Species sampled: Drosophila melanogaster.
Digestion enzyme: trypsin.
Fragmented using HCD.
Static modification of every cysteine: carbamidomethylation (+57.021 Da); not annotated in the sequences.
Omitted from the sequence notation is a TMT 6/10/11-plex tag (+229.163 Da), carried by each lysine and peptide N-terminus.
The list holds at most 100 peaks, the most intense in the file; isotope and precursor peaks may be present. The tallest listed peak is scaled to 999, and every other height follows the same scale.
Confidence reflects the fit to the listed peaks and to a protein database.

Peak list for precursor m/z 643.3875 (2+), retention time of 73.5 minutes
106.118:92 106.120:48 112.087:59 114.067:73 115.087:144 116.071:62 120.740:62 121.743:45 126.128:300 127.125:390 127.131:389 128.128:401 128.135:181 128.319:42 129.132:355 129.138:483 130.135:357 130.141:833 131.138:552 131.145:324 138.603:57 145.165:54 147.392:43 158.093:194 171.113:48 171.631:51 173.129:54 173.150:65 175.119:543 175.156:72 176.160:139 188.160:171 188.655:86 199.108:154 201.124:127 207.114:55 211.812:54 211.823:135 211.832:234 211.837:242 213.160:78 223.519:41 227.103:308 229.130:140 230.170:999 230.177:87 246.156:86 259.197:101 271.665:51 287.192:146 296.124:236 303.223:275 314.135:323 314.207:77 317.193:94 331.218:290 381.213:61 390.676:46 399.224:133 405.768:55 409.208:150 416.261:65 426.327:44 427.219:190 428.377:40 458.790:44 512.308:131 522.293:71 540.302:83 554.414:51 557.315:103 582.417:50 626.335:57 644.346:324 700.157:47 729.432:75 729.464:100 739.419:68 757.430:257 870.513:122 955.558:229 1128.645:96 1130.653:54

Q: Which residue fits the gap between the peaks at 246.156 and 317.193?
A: Taking the difference yields 71.037, in agreement with alanine (A), residue mass 71.037.

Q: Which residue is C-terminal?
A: Arginine, i.e. R.

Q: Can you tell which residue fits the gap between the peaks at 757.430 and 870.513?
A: Gap of 113.083 observed, consistent with residue mass 113.084 for leucine or isoleucine (L/I).

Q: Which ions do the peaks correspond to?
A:
175.119: y1 +R
246.156: y2 +A
317.193: y3 +A
416.261: y4 +V
729.464: y7 +SIL
955.558: y9 +PE
331.218: b1 +T
557.315: b3 +PE
757.430: b5 +SI
870.513: b6 +L
158.093: y1-NH3
229.130: y2-NH3
626.335: b4-H2O
739.419: b5-H2O
303.223: a1
729.432: a5
296.124: internal PES-H2O
314.135: internal PES
314.207: internal SIL
427.219: internal PESI
540.302: internal PESIL
112.087: R-NH3 immonium
230.170: tag ion
126.128: reporter
127.125: reporter
127.131: reporter
128.128: reporter
128.135: reporter
129.132: reporter
129.138: reporter
130.135: reporter
130.141: reporter
131.138: reporter
131.145: reporter

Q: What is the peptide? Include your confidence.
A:
* TPESILVAAR (0.99)

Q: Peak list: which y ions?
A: y1, y2, y3, y4, y7 and y9.

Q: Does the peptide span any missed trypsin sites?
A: It has none.

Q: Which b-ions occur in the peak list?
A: b1, b3, b5 and b6.